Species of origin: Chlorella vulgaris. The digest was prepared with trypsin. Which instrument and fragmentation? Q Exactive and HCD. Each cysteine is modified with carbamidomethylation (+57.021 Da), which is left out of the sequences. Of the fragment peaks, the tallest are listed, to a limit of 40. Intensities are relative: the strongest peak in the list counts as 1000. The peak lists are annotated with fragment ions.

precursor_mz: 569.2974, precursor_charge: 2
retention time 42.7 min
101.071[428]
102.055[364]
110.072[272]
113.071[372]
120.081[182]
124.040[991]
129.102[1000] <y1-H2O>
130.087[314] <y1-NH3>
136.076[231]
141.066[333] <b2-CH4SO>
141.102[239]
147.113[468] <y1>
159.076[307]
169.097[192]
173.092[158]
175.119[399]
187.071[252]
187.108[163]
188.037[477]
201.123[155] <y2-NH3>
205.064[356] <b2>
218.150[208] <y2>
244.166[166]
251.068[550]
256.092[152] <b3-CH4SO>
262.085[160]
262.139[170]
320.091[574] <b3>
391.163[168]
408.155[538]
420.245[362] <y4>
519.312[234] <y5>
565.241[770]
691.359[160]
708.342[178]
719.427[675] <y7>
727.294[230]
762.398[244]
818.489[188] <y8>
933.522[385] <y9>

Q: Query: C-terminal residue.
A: That is lysine (K).

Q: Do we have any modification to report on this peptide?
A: Yes. To be listed: oxidation on M2.

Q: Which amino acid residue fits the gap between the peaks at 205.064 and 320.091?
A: Observed difference: 115.027. Matching residue: aspartate (D). Residue mass: 115.027.

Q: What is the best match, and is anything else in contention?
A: GM[Oxidation]DVSIVTTAK
P(correct): 0.90